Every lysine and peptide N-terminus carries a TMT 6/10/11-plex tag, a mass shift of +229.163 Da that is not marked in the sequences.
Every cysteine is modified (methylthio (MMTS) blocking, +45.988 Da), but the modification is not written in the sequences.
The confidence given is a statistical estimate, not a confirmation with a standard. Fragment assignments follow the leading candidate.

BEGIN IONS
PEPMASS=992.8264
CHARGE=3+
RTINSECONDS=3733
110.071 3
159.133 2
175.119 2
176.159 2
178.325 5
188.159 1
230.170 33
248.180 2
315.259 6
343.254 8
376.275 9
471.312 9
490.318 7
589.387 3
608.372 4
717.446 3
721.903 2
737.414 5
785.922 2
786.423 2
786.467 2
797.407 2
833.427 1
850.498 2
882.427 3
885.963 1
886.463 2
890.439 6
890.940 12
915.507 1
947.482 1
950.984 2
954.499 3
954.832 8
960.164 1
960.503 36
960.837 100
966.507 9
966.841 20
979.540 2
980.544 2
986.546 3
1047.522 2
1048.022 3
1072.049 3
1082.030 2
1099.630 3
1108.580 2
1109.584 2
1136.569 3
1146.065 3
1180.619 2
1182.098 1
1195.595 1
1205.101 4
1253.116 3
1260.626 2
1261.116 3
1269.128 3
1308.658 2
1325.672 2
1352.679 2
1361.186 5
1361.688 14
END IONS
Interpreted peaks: 376.275 -> y1, 490.318 -> y2, 589.387 -> y3, 717.446 -> y4, 343.254 -> b1, 471.312 -> b2, 608.372 -> b3, 737.414 -> b4, 850.498 -> b5, 979.540 -> b6, 1108.580 -> b7, 1308.658 -> b9, 797.407 -> b11²⁺, 890.439 -> b13²⁺, 786.467 -> y5-H3PO4, 915.507 -> y6-H3PO4, 986.546 -> y7-H3PO4, 1099.630 -> y8-H3PO4, 785.922 -> y12-H3PO4²⁺, 885.963 -> y14-H3PO4²⁺, 315.259 -> a1, 960.164 -> precursor-H3PO4³⁺, 110.071 -> imm. H, 230.170 -> intact tag, 786.423 -> y12-H3PO4²⁺ isotope, 886.463 -> y14-H3PO4²⁺ isotope, 890.940 -> b13²⁺ isotope, 980.544 -> b6 isotope, 1109.584 -> b7 isotope
ID: IQHELEEAEERADIAES[Phospho]QVNK
Confidence in the match: 50%
Alternatives: LQHELEEAEERADIAES[Phospho]QVNK (confidence 50%)
Leucine and isoleucine cannot be told apart here.

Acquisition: The sample was taken from Mus musculus. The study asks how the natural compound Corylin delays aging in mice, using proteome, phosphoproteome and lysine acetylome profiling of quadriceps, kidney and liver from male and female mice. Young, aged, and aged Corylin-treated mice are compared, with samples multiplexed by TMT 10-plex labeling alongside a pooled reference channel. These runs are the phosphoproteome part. Conditions of this sample: strain: C57BL/6J; material: quadriceps muscle; extract: TiO2 phosphopeptide enrichment (acetyl-lysine flow-through); sex: female; mixed groups: young, aged, aged + Corylin, pooled reference. Proteins were proteolysed with trypsin. The experiment used Orbitrap Fusion Lumos as its mass spectrometer.